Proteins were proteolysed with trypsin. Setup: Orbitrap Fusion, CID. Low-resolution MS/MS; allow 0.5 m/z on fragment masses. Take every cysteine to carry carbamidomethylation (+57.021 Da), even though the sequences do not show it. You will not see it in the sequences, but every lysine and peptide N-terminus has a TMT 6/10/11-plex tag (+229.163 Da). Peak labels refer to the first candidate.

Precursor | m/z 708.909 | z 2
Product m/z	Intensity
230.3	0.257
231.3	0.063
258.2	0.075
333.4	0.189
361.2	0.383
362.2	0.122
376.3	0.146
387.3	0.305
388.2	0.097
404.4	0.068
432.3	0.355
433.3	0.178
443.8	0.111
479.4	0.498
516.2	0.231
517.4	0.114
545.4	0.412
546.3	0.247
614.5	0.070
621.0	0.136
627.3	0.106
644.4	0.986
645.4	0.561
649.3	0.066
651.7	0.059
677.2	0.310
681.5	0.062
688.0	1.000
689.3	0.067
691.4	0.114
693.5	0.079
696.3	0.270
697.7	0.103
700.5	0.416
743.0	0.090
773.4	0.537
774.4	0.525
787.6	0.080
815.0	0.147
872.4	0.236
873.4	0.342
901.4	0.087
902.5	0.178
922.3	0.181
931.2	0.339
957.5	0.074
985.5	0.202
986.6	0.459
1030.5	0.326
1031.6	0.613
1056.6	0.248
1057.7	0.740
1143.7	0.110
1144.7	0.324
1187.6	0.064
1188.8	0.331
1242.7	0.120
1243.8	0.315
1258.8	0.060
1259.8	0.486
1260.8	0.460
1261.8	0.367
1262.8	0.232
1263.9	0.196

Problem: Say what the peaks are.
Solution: 387.3 (y3+), 516.2 (y4+), 773.4 (y6+), 872.4 (y7+), 985.5 (y8+), 1056.6 (y9+), 361.2 (b1+), 432.3 (b2+), 545.4 (b3+), 1030.5 (b7+), 1143.7 (b8+), 1242.7 (b9+), 627.3 (y5-NH3+), 333.4 (a1+), 404.4 (a2+), 644.4 (b4+ or y5+), 362.2 (b1+ isotope), 388.2 (y3+ isotope)

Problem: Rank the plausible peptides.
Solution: MALVEQEIVR
ID confidence: very high

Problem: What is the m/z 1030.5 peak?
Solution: The peak at m/z 1030.5 is assigned to b7+, which represents the first 7 residues (MALVEQE), charge 1+.

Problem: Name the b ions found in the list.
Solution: b1, b2, b3, b7, b8 and b9.

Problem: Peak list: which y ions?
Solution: y3, y4, y6, y7, y8 and y9.

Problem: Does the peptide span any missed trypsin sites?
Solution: None present.